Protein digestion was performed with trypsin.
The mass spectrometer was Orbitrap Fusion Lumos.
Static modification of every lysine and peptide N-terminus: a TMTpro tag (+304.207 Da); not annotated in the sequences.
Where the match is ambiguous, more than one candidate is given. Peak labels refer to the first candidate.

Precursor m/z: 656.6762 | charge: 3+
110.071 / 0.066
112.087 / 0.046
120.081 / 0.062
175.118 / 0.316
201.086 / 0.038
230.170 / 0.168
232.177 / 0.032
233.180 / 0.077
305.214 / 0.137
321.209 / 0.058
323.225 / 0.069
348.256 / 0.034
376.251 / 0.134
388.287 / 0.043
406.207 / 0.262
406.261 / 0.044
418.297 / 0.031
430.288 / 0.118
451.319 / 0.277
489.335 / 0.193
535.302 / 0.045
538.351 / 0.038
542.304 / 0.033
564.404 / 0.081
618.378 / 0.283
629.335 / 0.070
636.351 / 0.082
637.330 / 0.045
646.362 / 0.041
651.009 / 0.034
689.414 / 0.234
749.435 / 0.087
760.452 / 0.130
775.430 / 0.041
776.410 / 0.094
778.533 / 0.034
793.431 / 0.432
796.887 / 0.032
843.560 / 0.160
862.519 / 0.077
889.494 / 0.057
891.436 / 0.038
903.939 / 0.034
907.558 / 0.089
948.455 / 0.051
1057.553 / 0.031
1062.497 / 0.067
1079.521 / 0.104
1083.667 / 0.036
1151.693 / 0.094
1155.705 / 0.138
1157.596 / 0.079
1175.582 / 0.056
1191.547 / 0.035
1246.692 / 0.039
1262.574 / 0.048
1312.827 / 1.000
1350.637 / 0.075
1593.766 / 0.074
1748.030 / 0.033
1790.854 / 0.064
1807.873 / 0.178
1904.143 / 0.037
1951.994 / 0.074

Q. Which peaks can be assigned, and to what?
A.
- y(6), 793.431
- y(1), 175.118
- b(3), 618.378
- b(4), 689.414
- b(2), 489.335
- intact tag, 305.214
- b(1), 376.251
- b(5), 760.452
- y(3), 430.288
- y(9), 1079.521
- y(6)-NH3, 776.410
- y(12), 1350.637
- y(5)-NH3, 629.335
- y(9)-NH3, 1062.497
- immonium F, 120.081
- b(6), 889.494
- b(9), 1175.582
- y(8)-NH3, 948.455
- y(11)-NH3, 1262.574
- immonium R-NH3, 112.087
- y(5), 646.362
- int EA, 201.086
- y(7)-NH3, 891.436
- y(10)-NH3, 1191.547
- a(1), 348.256
- y(4)-NH3, 542.304
- y(14)^2, 796.887

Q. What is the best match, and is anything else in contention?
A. AIEAAENGDFSEVRR, probability 99%